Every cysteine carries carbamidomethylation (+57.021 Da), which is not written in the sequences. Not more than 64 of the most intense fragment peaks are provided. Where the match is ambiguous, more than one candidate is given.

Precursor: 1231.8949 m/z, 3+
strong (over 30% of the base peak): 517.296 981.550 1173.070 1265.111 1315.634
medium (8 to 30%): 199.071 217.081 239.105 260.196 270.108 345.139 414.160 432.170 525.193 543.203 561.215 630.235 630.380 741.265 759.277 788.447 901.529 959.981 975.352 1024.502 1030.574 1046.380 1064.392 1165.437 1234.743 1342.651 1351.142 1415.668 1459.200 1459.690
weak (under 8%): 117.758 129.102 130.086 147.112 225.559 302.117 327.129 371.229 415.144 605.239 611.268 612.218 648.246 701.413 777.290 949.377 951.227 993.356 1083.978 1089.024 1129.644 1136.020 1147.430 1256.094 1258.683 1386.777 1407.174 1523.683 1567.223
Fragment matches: 129.102: y1-H2O; 130.086: y1-NH3; 147.112: y1; 199.071: b2-H2O; 217.081: b2; 260.196: y2; 270.108: b3-H2O; 327.129: b4-H2O; 345.139: b4; 371.229: y3-H2O; 414.160: b5-H2O; 432.170: b5; 517.296: y5; 543.203: b6-H2O; 561.215: b6; 611.268: internal-PSPAEE; 630.235: b7-H2O; 630.380: y6; 648.246: b7; 701.413: y7; 759.277: b8-H2O; 777.290: b8; 788.447: y8; 901.529: y9; 959.981: y19++; 975.352: b10-H2O; 993.356: b10; 1024.502: y20++; 1030.574: y10; 1046.380: b11-H2O; 1064.392: b11; 1089.024: y21++; 1129.644: y11; 1147.430: b12-H2O; 1165.437: b12; 1173.070: y23++; 1256.094: y25-H2O++; 1258.683: y12; 1265.111: y25++; 1315.634: y26++; 1342.651: y27-NH3++; 1351.142: y27++; 1386.777: y13; 1415.668: y28++; 1459.200: y29++; 1459.690: y29++ M+1; 1567.223: y31++
Rank 1: DTAGSESESEATPSPAEESGSGEDKEVEISAIGAEIK
Probability correct: 0.99
Modifications: none; Chemical formula: C150H241N39O69; Calculated mass: 3692.6548 Da; Precursor mass error: +2.2 ppm; Explained intensity: 81%; Protein: Preprotein translocase subunit SECE1 (SECE1, O23342); Residues whose order the peaks leave open: D1-T2, A3-G4, P13-S14, P15-A16, S19-D24, G33-E35

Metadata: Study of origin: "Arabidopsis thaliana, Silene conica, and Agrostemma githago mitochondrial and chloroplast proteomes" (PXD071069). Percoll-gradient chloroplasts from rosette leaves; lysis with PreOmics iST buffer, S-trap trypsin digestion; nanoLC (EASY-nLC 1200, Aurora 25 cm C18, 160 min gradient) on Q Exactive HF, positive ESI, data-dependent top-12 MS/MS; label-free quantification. Sample details: organism: Arabidopsis thaliana; strain: Col-0; material: purified chloroplasts from rosette leaves; time: about 9 weeks after sowing; medium: potting mix, short day (10 h light); extract: PreOmics iST lysis, S-trap tryptic digest. Digested with trypsin. The instrument was Q Exactive HF, and the fragmentation method was HCD.